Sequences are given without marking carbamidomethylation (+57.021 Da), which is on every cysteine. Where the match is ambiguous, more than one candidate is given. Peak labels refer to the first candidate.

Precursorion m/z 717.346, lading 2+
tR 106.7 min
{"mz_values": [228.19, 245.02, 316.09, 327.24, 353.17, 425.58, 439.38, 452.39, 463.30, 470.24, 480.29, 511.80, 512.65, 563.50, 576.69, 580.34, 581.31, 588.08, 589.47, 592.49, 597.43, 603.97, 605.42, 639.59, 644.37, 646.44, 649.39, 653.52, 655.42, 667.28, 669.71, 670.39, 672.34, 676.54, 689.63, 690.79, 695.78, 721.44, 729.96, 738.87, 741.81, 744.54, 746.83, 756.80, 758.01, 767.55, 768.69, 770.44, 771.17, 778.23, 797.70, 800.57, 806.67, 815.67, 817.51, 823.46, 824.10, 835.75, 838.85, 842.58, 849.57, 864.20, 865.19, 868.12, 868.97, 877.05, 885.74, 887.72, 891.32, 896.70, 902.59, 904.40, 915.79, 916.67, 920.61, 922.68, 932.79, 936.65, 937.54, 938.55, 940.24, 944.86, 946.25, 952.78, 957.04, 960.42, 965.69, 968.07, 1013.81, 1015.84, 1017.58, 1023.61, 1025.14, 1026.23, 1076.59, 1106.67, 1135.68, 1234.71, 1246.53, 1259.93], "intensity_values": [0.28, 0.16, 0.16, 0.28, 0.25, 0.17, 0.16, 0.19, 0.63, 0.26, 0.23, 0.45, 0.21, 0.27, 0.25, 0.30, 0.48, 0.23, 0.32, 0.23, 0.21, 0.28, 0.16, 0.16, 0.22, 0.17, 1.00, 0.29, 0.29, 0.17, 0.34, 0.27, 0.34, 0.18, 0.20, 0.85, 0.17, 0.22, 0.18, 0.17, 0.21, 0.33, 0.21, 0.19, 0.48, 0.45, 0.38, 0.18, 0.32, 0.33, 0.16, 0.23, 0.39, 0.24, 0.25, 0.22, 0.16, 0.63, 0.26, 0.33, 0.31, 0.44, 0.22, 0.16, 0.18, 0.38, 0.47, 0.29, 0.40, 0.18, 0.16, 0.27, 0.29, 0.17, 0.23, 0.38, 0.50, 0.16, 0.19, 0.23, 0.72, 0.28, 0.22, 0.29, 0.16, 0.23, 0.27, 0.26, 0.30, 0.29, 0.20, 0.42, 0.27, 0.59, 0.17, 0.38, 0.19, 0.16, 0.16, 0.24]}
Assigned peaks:
mz,ion
463.30,y4
592.49,y5
597.43,y11++
649.39,y6
767.55,b7-H2O
817.51,y7-H2O
842.58,b8
922.68,y8
1023.61,y9
Rank 1: (fo)-LVGITSWGEGCAR - very likely
Chemical formula: C61H96N18O20S
Intensity explained: 13%
Backbone bonds with an ion: 6 of 12
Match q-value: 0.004
Protein match: Plasma kallikrein (KLKB1, P03952)
Precursor neutral mass: 1432.677 Da

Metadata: Sample source (organism): Homo sapiens. Sample conditions: material: blood plasma, immunodepleted of 14 abundant proteins. The protease here was trypsin. Spectra were acquired by CID fragmentation; the instrument was LTQ Orbitrap Elite. Fragment masses are of low resolution, good to about 0.5 m/z.